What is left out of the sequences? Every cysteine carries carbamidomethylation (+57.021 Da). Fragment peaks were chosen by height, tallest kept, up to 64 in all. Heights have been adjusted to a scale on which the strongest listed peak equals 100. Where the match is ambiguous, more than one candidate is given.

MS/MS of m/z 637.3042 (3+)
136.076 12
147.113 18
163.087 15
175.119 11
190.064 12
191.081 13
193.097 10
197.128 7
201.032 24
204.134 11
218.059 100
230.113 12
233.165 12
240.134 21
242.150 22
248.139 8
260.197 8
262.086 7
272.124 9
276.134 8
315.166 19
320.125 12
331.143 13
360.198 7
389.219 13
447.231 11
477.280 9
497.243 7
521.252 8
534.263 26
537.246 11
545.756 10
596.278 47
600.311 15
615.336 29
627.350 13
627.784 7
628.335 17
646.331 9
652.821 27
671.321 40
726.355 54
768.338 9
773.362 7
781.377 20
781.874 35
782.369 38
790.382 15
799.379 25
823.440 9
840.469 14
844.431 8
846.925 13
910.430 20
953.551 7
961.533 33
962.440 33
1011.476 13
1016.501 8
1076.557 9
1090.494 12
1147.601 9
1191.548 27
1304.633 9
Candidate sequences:
  GCIQFITQYQHSSGQR, 99%
Calculated monoisotopic mass: 1908.8901 Da | Share of listed intensity explained: 58% | Bonds covered: 13 of 15 | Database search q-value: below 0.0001 | From protein: Protein transport protein SEC23 (NEMVEDRAFT_v1g187740, A7SB00) | Location: 481-496 | Species: Nematostella vectensis | Order not fixed by the main ion series: G1-C2, G14-Q15
Labelled peaks: 136.076 is immonium Y | 175.119 is y1 | 190.064 is a2 | 218.059 is b2 | 230.113 is internal TQ | 242.150 is internal IQ | 248.139 is internal QF-CO | 276.134 is internal QF | 331.143 is b3 | 360.198 is y3 | 389.219 is internal IQF | 447.231 is y4 | 534.263 is y5 | 537.246 is y9-NH3^2 | 545.756 is y9^2 | 596.278 is y10^2 | 652.821 is y11^2 | 671.321 is y6 | 726.355 is y12^2 | 781.874 is y13-NH3^2 | 782.369 is y13-NH3^2 isotope | 790.382 is y13^2 | 799.379 is y7 | 846.925 is y14^2 | 962.440 is y8 | 1090.494 is y9 | 1191.548 is y10 | 1304.633 is y11

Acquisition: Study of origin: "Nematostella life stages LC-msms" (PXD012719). The sample comes from Nematostella vectensis. Enzyme used for proteolysis: trypsin. The measurements used Q Exactive as the mass spectrometer and HCD for fragmentation.